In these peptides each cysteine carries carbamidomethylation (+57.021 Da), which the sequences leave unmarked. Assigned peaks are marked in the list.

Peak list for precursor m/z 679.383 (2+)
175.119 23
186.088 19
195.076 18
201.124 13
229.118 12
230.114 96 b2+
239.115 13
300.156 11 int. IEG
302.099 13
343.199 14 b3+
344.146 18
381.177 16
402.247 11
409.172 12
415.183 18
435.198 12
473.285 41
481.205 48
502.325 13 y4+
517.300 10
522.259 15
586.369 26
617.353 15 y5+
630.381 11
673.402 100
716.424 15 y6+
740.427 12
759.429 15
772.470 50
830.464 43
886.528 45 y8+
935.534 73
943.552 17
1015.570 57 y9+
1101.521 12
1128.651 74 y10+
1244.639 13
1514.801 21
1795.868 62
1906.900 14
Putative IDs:
1) TQIEGLVDLIEK (99%)
Formula: C60H104N14O21 | Monoisotopic mass: 1356.7500 Da | Explained intensity: 30% | From protein: Uncharacterized protein (SRIMR7_10655, A0ABY3YX32) | Position in protein: 65-76 | Neutral mass: 1356.751 Da | Order taken from the database: T1-Q2, G5-L6, L9-K12

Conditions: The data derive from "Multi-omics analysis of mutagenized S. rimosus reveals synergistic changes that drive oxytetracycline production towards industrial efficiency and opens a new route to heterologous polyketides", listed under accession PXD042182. The sample originates from Streptomyces rimosus subsp. rimosus. Digested with trypsin. The peptides were measured on Q Exactive HF. Fragment m/z values are singly charged equivalents where a charge could be assigned, and as recorded otherwise.